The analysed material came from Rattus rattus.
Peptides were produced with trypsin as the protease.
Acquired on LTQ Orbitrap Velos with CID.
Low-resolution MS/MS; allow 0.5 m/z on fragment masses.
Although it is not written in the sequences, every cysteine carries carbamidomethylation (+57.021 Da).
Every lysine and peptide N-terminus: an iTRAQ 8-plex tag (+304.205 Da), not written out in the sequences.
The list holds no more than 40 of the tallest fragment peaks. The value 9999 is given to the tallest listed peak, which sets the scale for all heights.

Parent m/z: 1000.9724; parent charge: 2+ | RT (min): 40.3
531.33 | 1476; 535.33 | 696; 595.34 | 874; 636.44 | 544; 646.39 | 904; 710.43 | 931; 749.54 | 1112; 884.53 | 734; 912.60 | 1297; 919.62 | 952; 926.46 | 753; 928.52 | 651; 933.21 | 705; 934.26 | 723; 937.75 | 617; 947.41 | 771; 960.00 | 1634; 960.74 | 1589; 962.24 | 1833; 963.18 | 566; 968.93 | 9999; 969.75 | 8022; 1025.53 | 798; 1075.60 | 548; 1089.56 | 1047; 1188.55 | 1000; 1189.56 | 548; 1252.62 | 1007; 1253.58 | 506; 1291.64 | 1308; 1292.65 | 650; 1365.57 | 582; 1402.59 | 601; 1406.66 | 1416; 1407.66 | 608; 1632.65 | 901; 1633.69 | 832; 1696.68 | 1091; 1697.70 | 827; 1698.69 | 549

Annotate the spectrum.
1406.66: b9, 1291.64: b8, 912.60: b5, 749.54: b4, 1089.56: y9, 1252.62: y10, 710.43: y6, 595.34: y5, 926.46: y8, 884.53: a5, 535.33: b2, 1292.65: b8 iso1, 1407.66: b9 iso1, 1365.57: y11, 1075.60: b6, 636.44: b3, 1253.58: y10 iso1

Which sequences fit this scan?
TETLYYTDDTAM(+15.99)TR
Assignment confidence: 99%